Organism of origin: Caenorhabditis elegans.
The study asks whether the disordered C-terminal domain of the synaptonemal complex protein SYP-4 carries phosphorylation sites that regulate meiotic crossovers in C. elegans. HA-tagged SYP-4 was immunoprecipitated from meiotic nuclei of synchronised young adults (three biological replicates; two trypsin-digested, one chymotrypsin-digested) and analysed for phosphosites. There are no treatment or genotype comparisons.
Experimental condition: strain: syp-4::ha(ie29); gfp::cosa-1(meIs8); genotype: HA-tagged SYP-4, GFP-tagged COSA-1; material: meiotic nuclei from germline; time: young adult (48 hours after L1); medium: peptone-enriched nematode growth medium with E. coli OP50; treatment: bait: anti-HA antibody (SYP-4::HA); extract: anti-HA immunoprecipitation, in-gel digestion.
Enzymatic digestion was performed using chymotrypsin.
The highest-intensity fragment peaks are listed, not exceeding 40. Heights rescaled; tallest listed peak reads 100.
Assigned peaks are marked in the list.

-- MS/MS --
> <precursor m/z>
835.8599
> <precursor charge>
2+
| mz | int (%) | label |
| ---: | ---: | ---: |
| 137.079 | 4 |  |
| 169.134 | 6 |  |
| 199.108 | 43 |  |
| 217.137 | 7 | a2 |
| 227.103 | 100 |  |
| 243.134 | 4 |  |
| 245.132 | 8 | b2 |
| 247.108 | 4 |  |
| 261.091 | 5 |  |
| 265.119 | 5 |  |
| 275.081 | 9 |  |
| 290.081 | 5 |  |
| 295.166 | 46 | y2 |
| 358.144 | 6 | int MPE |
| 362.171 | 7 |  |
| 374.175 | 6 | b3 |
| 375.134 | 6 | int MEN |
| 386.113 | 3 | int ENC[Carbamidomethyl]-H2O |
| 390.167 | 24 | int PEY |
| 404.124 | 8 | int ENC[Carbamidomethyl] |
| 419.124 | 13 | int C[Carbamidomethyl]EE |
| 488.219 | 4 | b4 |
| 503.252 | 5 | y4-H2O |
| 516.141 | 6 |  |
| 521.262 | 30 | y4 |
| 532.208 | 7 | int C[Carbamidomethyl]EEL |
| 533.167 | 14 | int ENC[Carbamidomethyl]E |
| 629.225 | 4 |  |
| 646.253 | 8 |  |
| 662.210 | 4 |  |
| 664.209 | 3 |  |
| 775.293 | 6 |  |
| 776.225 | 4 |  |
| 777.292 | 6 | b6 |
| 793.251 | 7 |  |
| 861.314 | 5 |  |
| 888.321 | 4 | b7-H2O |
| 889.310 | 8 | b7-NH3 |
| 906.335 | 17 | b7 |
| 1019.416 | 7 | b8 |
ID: IMENC[Carbamidomethyl]EELMPEYL (0.99)
Modified residues: carbamidomethylation on C5; Formula: C71H111N15O25S3; Error: +0.9 ppm; Share of listed intensity explained: 49%; Bonds covered: 8 of 12; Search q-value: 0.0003; Taxon: Caenorhabditis elegans